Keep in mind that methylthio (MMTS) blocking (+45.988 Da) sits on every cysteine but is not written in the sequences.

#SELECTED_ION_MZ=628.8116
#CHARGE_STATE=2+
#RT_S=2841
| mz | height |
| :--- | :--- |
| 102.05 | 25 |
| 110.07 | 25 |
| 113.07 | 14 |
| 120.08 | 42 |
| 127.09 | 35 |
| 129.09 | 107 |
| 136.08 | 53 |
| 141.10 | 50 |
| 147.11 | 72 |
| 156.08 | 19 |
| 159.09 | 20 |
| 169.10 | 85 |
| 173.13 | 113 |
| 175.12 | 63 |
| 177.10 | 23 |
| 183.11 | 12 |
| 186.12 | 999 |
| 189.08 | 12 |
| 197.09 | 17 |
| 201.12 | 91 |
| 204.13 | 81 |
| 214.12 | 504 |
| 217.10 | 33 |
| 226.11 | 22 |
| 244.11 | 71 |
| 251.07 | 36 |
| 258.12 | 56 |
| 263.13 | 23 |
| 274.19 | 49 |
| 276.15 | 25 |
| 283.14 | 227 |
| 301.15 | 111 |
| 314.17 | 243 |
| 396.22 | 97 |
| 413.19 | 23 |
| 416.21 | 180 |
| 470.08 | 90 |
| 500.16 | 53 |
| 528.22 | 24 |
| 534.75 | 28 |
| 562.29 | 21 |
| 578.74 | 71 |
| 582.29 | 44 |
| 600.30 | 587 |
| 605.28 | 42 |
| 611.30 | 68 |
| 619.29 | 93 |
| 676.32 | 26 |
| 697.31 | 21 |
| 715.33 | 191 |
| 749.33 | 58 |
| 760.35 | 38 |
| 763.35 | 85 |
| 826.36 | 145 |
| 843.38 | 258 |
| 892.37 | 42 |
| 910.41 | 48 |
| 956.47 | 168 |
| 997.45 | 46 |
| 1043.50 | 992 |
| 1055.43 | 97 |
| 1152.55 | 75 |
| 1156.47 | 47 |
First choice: NVSIQDPSPDGK - confident, 99%
Formula: C52H85N15O21
Precursor mass error: +3.3 ppm
Cleavages seen: 6 of 11
Protein: Intermediate filament protein A (HPBE_LOCUS11501, A0A3P8CL22)
Residues: 466-477
Protein's organism: Heligmosomoides polygyrus
Stretches of unproven order: N1-V2, P7-S8, P9-K12
Labelled peaks: a2 (186.12); y10 (1043.50); y6 (600.30); b2 (214.12); y8 (843.38); b3-H2O (283.14); y7 (715.33); y4 (416.21); y9 (956.47); y8-NH3 (826.36); b3 (301.15); b4-H2O (396.22); y6-H2O (582.29); y8-H2O²⁺ (413.19); b2-NH3 (197.09)

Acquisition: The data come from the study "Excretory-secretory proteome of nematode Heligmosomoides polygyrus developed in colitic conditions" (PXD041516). Species of origin: Heligmosomoides polygyrus bakeri. Conditions of this sample: material: excretory-secretory products; time: L4 stage (6 days post infection). The enzyme used for digestion was trypsin. For these measurements the instrument was LTQ Orbitrap Elite.